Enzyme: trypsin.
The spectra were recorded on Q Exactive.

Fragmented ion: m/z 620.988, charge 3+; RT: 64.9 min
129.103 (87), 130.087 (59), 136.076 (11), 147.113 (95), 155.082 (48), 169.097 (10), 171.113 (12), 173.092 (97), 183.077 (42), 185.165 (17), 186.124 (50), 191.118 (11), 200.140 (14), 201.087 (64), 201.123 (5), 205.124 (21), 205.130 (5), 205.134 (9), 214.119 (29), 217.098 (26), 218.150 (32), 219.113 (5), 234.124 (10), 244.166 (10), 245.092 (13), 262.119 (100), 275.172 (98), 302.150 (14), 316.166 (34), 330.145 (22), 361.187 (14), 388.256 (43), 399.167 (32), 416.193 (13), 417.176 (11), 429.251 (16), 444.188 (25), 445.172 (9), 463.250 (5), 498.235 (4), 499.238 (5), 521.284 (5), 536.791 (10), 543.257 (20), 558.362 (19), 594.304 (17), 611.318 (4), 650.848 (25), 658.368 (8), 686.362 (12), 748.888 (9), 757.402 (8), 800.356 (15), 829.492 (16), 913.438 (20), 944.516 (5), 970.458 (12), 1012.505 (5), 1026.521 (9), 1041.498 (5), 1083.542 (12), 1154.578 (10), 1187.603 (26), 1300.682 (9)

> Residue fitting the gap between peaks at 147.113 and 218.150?
Spacing 71.037 -> alanine (A), residue mass 71.037.

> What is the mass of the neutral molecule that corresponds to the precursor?
It is 1859.942 Da, since (m/z − 1.00728) × 3 gives that value.

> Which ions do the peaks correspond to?
| m/z | ion |
|---|---|
| 129.103 | y1-18 |
| 130.087 | y1-17 |
| 147.113 | y1 |
| 171.113 | int(GI) |
| 173.092 | a2 |
| 183.077 | b2-18 |
| 186.124 | int(NV-28) |
| 191.118 | int(AF-28) |
| 200.140 | y2-18 |
| 201.087 | b2 |
| 201.123 | y2-17 |
| 214.119 | int(NV) |
| 218.150 | y2 |
| 219.113 | int(AF) |
| 234.124 | int(FN-28) |
| 262.119 | int(FN) |
| 275.172 | y3 |
| 330.145 | b3-18 |
| 361.187 | int(FNV) |
| 388.256 | y4 |
| 444.188 | b4-18 |
| 445.172 | b4-17 |
| 536.791 | y10^2+ |
| 543.257 | b5-18 |
| 558.362 | y6 |
| 594.304 | y11^2+ |
| 650.848 | y12^2+ |
| 748.888 | y14-17^2+ |
| 757.402 | y14^2+ |
| 829.492 | y8 |
| 944.516 | y9 |
| 1187.603 | y11 |
| 1300.682 | y12 |

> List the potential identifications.
  EAFNVIDQDRDGIIGAK (0.99)